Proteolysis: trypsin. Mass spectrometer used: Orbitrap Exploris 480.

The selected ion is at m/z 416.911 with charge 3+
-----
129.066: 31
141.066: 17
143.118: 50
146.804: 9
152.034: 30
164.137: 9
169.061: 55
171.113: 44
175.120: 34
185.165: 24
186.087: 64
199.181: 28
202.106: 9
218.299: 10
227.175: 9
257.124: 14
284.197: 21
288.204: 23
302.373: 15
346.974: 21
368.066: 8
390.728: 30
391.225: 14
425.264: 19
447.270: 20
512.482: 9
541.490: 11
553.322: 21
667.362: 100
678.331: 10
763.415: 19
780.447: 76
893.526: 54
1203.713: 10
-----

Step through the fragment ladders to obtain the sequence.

The precursor sits at m/z 416.911 with charge 3+, so the neutral mass is 1247.711 Da.

In the y series, reading runs from the C-terminus and begins at water plus a proton (19.018):
y1 175.120: +156.102 = R
y2 288.204: +113.084 = L/I
y3 425.264: +137.060 = H
y4 553.322: +128.058 = Q
y5 667.362: +114.040 = N
y6 780.447: +113.085 = L/I
y7 893.526: +113.079 = L/I
From the final y ion to the whole peptide (MH+): 355.19 = an unread stretch

b series from the N-terminal end, starting value H+ (1.007):
b2 186.087: +185.080 = a gap consistent with A + N, or G + Q
b3 257.124: +71.037 = A

Between the cleavages of b 257.124 and y 893.526, by the precursor mass: 99.08 = V

From these steps alone: [185.080]AVLLNQHLR. Any L could be I.

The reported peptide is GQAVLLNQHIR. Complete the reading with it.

185.080 Da is GQ, whose residues add up to 185.080.
Whole peptide: calculated 1247.710 Da, measured 1247.711.

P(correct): 99%
Fragment ions: 143.118: internal AV-CO, 169.061: b2-NH3, 171.113: internal AV, 175.120: y1, 186.087: b2, 199.181: internal LL-CO, 227.175: internal LL, 257.124: b3, 284.197: internal AVL, 288.204: y2, 390.728: y6 2+, 425.264: y3, 447.270: y7 2+, 553.322: y4, 667.362: y5, 763.415: y6-NH3, 780.447: y6, 893.526: y7